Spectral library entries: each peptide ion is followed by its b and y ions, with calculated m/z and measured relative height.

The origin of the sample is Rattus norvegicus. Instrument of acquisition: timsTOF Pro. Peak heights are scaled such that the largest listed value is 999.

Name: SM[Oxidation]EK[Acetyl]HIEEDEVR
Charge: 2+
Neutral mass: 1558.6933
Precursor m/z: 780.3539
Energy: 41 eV
274.187 [481] y(2)
364.117 [795] b(3)
403.230 [999] y(3)
518.257 [650] y(4)
534.223 [759] b(4)
647.299 [927] y(5)
671.282 [626] b(5)
776.342 [541] y(6)
784.366 [602] b(6)
889.426 [987] y(7)
913.408 [493] b(7)
1026.485 [530] y(8)
1157.478 [698] b(9)
1196.591 [674] y(9)
1286.521 [782] b(10)
1325.633 [289] y(10)
1385.589 [578] b(11)

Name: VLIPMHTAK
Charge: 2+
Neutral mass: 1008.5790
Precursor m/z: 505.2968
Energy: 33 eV
213.160 [514] b(2)
456.257 [999] y(4)
587.297 [721] y(5)
684.350 [715] y(6)
797.434 [821] y(7)
910.518 [248] y(8)

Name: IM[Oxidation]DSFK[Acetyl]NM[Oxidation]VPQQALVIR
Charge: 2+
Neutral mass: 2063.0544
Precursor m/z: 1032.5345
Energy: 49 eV
261.127 [425] b(2)
288.203 [826] y(2)
387.271 [614] y(3)
500.355 [393] y(4)
571.393 [244] y(5)
699.451 [551] y(6)
780.360 [456] b(6)
827.510 [527] y(7)
894.403 [236] b(7)
924.562 [999] y(8)
1023.631 [401] y(9)
1041.438 [472] b(8)
1140.506 [566] b(9)
1170.666 [260] y(10)
1284.709 [346] y(11)

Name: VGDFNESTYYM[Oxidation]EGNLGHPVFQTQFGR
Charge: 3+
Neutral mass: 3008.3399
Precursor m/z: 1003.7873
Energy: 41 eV
379.209 [616] y(3)
419.193 [895] b(4)
533.235 [604] b(5)
637.325 [755] y(11)^2
662.278 [697] b(6)
749.310 [999] b(7)
779.400 [627] y(14)^2
843.921 [639] y(15)^2
998.970 [709] y(17)^2
1013.421 [790] b(9)
1014.426 [105] b(18)^2
1079.563 [349] y(9)
1080.502 [755] y(18)^2
1131.026 [546] y(19)^2
1174.542 [627] y(20)^2
1176.484 [337] b(10)
1216.622 [116] y(10)
1239.063 [720] y(21)^2
1452.562 [418] b(12)

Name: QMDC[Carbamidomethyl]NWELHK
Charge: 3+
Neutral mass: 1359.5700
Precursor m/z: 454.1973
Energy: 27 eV
284.172 [178] y(2)
397.256 [407] y(3)
493.729 [999] y(7)^2
526.298 [496] y(4)
551.243 [414] y(8)^2
712.378 [337] y(5)
826.421 [293] y(6)
986.451 [293] y(7)

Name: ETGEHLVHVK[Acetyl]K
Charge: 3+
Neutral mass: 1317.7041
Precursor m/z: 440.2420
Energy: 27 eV
277.176 [645] y(4)^2
288.119 [257] b(3)
317.218 [898] y(2)
326.711 [431] y(5)^2
383.253 [342] y(6)^2
416.287 [731] y(3)
451.782 [455] y(7)^2
516.303 [218] y(8)^2
544.814 [944] y(9)^2
553.346 [999] y(4)
554.221 [327] b(5)
586.807 [330] b(10)^2
595.338 [482] y(10)^2
652.414 [634] y(5)
667.305 [408] b(6)
765.498 [778] y(6)
766.373 [190] b(7)
902.557 [140] y(7)

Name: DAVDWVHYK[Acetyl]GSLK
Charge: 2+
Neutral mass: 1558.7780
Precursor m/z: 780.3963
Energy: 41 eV
286.140 [299] b(3)
347.229 [421] y(3)
401.167 [975] b(4)
404.250 [362] y(4)
574.356 [509] y(5)
587.246 [426] b(5)
686.314 [333] b(6)
737.419 [676] y(6)
823.373 [127] b(7)
874.478 [999] y(7)
973.547 [358] y(8)
986.437 [49] b(8)
1156.542 [191] b(9)
1159.626 [98] y(9)
1274.653 [313] y(10)
1300.596 [44] b(11)
1444.758 [132] y(12)

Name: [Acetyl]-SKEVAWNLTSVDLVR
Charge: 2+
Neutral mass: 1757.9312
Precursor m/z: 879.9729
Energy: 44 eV
258.145 [353] b(2)
274.187 [410] y(2)
387.187 [754] b(3)
387.271 [170] y(3)
486.256 [919] b(4)
502.298 [999] y(4)
557.293 [829] b(5)
601.367 [250] y(5)
688.399 [443] y(6)
743.372 [283] b(6)
789.446 [467] y(7)
857.415 [339] b(7)
902.531 [382] y(8)
970.499 [254] b(8)
1016.573 [198] y(9)
1071.547 [108] b(9)
1202.653 [448] y(10)
1273.690 [302] y(11)
1372.758 [231] y(12)
1501.801 [57] y(13)

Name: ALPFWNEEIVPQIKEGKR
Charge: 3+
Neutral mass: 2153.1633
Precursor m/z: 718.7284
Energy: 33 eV
478.288 [861] y(8)^2
584.364 [999] y(10)^2
617.373 [103] y(5)
713.407 [250] y(12)^2
730.457 [241] y(6)
770.428 [792] y(13)^2
863.468 [749] y(14)^2
937.002 [827] y(15)^2
955.568 [431] y(8)
985.528 [500] y(16)^2
1100.541 [155] b(9)
1425.806 [370] y(12)

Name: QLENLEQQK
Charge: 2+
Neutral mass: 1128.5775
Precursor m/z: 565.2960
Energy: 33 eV
242.150 [902] b(2)
275.171 [846] y(2)
371.193 [284] b(3)
403.230 [250] y(3)
532.273 [728] y(4)
645.357 [368] y(5)
727.362 [187] b(6)
759.400 [999] y(6)
855.421 [69] b(7)
888.442 [756] y(7)
1001.526 [125] y(8)

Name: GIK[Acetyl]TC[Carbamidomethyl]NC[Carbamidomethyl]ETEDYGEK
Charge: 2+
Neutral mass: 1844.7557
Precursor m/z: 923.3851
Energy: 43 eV
333.177 [748] y(3)
341.218 [599] b(3)
442.266 [251] b(4)
496.240 [999] y(4)
602.297 [316] b(5)
611.267 [767] y(5)
716.340 [219] b(6)
740.310 [271] y(6)
841.357 [226] y(7)
876.370 [245] b(7)
970.400 [580] y(8)
1005.413 [335] b(8)
1130.431 [464] y(9)
1244.474 [574] y(10)
1350.530 [316] b(11)
1404.504 [142] y(11)
1505.552 [135] y(12)

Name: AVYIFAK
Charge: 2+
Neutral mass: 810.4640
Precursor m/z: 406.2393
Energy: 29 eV
218.150 [663] y(2)
334.176 [671] b(3)
365.218 [884] y(3)
478.302 [473] y(4)
641.366 [999] y(5)
740.434 [404] y(6)

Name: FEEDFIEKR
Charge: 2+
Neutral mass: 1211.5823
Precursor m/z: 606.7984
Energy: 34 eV
277.118 [495] b(2)
406.161 [307] b(3)
432.257 [640] y(3)
521.188 [393] b(4)
545.341 [781] y(4)
668.256 [166] b(5)
692.409 [999] y(5)
781.340 [213] b(6)
807.436 [465] y(6)
936.479 [802] y(7)
1065.521 [265] y(8)